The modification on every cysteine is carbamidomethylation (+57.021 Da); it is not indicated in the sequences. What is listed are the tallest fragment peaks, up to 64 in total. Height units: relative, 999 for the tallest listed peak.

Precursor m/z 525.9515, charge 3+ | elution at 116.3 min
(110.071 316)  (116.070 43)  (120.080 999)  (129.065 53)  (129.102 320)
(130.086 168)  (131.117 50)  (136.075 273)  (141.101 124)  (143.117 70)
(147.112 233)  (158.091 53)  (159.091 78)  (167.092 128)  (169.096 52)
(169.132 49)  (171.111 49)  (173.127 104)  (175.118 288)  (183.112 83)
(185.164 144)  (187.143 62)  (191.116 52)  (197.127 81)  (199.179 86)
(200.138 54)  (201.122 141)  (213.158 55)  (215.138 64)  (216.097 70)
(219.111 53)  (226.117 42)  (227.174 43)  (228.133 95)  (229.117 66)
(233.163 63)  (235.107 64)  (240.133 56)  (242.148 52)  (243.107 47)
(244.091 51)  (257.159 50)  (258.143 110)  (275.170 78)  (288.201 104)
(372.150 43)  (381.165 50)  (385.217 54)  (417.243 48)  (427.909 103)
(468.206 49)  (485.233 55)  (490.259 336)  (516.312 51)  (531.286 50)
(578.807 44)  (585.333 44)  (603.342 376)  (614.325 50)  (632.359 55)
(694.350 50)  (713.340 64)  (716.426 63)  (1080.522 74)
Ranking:
- LNQELDFILSQQK 0.99
Molecular formula: C70H114N18O23; Backbone bonds with an ion: 8 of 12; Protein match: Nuclear pore glycoprotein p62 (NUP62, A0A671YQY3); Position in protein: 430-442; Species: Sparus aurata; Neutral mass: 1574.833 Da; Order not shown by the fragments: L1-N2, Q3-E4, L5-D6, S10-Q11
Marked peaks:
120.080 imm(F)
603.342 y(5)
490.259 y(4)
129.102 y(1)-H2O
147.112 y(1)
130.086 y(1)-NH3
258.143 y(2)-NH3
228.133 b(2)
275.170 y(2)
713.340 b(6)
716.426 y(6)
485.233 b(4)
385.217 y(3)-H2O
200.138 a(2)
257.159 y(2)-H2O
468.206 b(4)-NH3
585.333 y(5)-H2O
372.150 internal NQE

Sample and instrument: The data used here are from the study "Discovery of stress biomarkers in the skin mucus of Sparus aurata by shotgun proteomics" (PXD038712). The sample is from Sparus aurata. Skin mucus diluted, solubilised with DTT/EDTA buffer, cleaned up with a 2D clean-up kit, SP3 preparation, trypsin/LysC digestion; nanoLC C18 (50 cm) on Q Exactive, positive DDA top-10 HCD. Sample conditions: material: skin mucus; treatment: hypoxia. Digestion: trypsin. MS used: Q Exactive.